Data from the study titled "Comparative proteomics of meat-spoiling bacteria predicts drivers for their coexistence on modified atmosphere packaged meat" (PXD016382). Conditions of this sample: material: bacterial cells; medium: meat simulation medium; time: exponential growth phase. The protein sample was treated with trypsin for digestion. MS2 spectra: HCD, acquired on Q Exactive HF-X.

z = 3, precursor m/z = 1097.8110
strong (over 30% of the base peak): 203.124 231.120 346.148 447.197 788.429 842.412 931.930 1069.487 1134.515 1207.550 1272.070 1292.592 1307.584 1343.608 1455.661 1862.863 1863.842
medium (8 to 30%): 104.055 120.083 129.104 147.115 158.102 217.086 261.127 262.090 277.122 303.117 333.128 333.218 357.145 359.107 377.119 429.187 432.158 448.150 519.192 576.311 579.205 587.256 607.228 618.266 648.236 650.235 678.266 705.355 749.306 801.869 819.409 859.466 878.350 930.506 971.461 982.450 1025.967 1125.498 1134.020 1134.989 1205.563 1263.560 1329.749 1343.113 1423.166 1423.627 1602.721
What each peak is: y1 +K at 147.115, y3 +SV at 333.218, y5 +NE at 576.311, y6 +E at 705.355, y7 +H at 842.412, y8 +E at 971.461, y9 +Y at 1134.515, y10 +A at 1205.563, y11 +S at 1292.592, y12 +Y at 1455.661, y13 +F at 1602.721, y13^2+ at 801.869, y15 +PY at 1862.863, y15^2+ at 931.930, y16^2+ +T at 982.450, y17^2+ +S at 1025.967, y18^2+ +S at 1069.487, y19^2+ +E at 1134.020, y20^2+ +F at 1207.550, y21^2+ +E at 1272.070, y22^2+ +A at 1307.584, y23^2+ +A at 1343.113, b2 +MV at 231.120, b3 +D at 346.148, b4 +T at 447.197, b5 +C[+57.0215] at 607.228, b6 +A at 678.266, b7 +A at 749.306, b8 +E at 878.350, y1-18 at 129.104, y19-17^2+ at 1125.498, y21-17^2+ at 1263.560, b4-18 at 429.187, a2 at 203.124, internal-DT at 217.086, internal-PY at 261.127, internal-TC[+57.0215] at 262.090, internal-EF at 277.122, internal-C[+57.0215]AA at 303.117, internal-TC[+57.0215]A at 333.128, internal-DTC[+57.0215]-18 at 359.107, internal-DTC[+57.0215] at 377.119, internal-C[+57.0215]AAE at 432.158, immonium M at 104.055, immonium F at 120.083, y23^2+ isotope at 1343.608
Putative peptide: MVDTC[+57.0215]AAEFESSTPYFYSAYEHENESVK (99%)
PTMs: carbamidomethylation on C5
Matched intensity: 78%
Backbone bonds with an ion: 23 of 27
Residues the ladder does not order: M1-V2, P14-Y15, N24-E25, S26-V27